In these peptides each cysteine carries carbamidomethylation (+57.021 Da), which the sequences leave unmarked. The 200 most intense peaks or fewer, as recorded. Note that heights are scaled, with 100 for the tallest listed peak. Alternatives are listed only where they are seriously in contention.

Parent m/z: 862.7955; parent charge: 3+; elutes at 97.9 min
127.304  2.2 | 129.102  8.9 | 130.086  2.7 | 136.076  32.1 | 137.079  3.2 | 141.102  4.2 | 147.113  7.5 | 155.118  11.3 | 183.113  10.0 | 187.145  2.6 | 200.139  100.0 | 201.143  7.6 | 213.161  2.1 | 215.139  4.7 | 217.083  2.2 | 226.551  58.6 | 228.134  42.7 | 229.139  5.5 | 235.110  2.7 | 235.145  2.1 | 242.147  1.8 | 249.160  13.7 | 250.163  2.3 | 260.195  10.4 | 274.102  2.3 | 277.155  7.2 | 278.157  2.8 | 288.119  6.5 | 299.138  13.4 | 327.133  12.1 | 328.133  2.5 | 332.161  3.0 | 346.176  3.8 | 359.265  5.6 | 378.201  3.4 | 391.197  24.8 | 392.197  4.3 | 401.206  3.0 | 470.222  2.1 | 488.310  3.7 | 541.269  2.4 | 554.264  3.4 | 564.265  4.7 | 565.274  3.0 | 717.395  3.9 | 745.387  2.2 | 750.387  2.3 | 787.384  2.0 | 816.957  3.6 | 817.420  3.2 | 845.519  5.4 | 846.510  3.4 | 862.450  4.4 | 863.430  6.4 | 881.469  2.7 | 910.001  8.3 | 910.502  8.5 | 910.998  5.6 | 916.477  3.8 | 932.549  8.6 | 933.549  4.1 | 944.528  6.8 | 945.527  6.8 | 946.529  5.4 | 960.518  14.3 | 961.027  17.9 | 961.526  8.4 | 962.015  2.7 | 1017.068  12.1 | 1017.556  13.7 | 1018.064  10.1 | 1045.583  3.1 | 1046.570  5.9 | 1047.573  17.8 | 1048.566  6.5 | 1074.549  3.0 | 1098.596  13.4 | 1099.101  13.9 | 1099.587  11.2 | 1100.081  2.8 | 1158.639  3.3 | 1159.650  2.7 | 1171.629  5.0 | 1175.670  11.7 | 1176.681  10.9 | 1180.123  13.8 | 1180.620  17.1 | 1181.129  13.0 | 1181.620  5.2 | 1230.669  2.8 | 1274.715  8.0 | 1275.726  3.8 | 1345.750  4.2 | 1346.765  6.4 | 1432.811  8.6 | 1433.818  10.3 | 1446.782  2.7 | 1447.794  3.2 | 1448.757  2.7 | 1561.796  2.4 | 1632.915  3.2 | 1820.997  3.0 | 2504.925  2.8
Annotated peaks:
mz,ion
147.113,y1 +K
260.195,y2 +L
359.265,y3 +V
488.310,y4 +E
845.519,y7 +PFL
932.549,y8 +S
1047.573,y9 +D
1175.670,y10 +K
1274.715,y11 +V
1345.750,y12 +A
1432.811,y13 +S
1632.915,y15 +SL
816.957,y15²⁺
881.469,y16²⁺ +E
910.001,y17²⁺ +G
960.518,y18²⁺ +T
1017.068,y19²⁺ +L
1098.596,y20²⁺ +Y
1180.123,y21²⁺ +Y
228.134,b2 +NI
391.197,b3 +Y
554.264,b4 +Y
129.102,y1-H2O
130.086,y1-NH3
1158.639,y10-NH3
1171.629,y21-NH3²⁺
750.387,b6-H2O
200.139,a2
187.145,internal-LT-CO
213.161,internal-VL
215.139,internal-LT
217.083,internal-ES
249.160,internal-IY-CO
274.102,internal-GES
277.155,internal-IY
288.119,internal-TGE
299.138,internal-YY-CO
327.133,internal-YY
332.161,internal-SPF
378.201,internal-YLT
401.206,internal-LTGE
541.269,internal-YYLT
136.076,imm Y
137.079,imm Y M+1
201.143,a2 M+1
229.139,b2 M+1
250.163,internal-IY-CO M+1
278.157,internal-IY M+1
328.133,internal-YY M+1
392.197,b3 M+1
910.502,y17²⁺ M+1
910.998,y17²⁺ M+2
933.549,y8 M+1
961.027,y18²⁺ M+1
961.526,y18²⁺ M+2
1099.101,y20²⁺ M+1
1159.650,y10-NH3 M+1
1176.681,y10 M+1
1180.620,y21²⁺ M+1
1181.129,y21²⁺ M+2
1275.726,y11 M+1
1433.818,y13 M+1
Shortlist:
- NIYYLTGESLSAVKDSPFLEVLK - 0.99
Modified residues: none; Elemental formula: C120H188N26O37; Theoretical neutral mass: 2585.3629 Da; Explained intensity: 71%; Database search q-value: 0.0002; Observed mass: 2585.365 Da; Stretches of unproven order: N1-I2, S9-L10, P17-L19

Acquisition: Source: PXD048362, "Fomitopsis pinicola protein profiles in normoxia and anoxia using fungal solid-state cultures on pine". Origin (species): Fomitopsis pinicola. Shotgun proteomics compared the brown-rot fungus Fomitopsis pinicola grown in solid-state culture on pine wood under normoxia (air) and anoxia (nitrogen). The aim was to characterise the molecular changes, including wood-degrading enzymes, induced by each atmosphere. Peptides were produced with trypsin as the protease. These spectra were measured on Orbitrap Exploris 480.